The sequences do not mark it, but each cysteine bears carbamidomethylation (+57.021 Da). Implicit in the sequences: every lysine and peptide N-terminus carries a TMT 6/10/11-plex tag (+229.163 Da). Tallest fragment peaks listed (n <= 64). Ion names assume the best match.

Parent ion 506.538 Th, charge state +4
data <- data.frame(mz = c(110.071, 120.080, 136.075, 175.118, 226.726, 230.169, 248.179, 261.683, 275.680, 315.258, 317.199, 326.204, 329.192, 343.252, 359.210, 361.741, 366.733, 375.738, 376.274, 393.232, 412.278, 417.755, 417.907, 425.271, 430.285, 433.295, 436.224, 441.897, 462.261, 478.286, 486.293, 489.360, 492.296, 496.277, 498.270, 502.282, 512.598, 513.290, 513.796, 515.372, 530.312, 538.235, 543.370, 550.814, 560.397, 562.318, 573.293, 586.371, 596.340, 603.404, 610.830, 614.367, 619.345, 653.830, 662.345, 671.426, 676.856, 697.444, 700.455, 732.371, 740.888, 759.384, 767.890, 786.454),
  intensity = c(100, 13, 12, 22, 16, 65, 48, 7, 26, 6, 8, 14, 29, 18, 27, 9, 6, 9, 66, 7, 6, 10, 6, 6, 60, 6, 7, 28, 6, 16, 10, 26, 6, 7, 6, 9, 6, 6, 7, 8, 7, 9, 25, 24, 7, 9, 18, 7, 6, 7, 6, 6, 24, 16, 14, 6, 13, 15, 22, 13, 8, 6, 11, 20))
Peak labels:
| m/z | ion |
|---|---|
| 376.274 | y1+ +K |
| 489.360 | y2+ +L |
| 603.404 | y3+ +N |
| 700.455 | y4+ +P |
| 486.293 | y6++ +RD |
| 550.814 | y7++ +E |
| 619.345 | y8++ +H |
| 676.856 | y9++ +D |
| 740.888 | y10++ +Q |
| 343.252 | b1+ +L |
| 430.285 | b2+ +S |
| 543.370 | b3+ +I |
| 671.426 | b4+ +Q |
| 786.454 | b5+ +D |
| 462.261 | b6++ +H |
| 662.345 | b9++ +ERD |
| 441.897 | b9+++ |
| 767.890 | b11++ +PN |
| 586.371 | y3-NH3+ |
| 610.830 | y8-NH3++ |
| 732.371 | y10-NH3++ |
| 412.278 | b2-H2O+ |
| 653.830 | b9-NH3++ |
| 759.384 | b11-NH3++ |
| 315.258 | a1+ |
| 515.372 | a3+ |
| 502.282 | parent-NH3++++ |
| 538.235 | int DHER |
| 110.071 | imm. H |
| 230.169 | whole tag |
Peptide call: LSIQDHERDPNLK (0.99)
PTMs: only the fixed ones; Calculated monoisotopic mass: 2022.1264 Da; Measured neutral mass: 2022.123 Da; Residues the ladder does not order: R8-D9

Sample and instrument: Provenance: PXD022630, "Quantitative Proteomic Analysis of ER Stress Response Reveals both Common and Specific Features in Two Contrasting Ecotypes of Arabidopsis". The sample was prepared from Arabidopsis thaliana. Conditions of this sample: material: whole seedlings. Enzyme: trypsin. Instrument and fragmentation method: Q Exactive, HCD.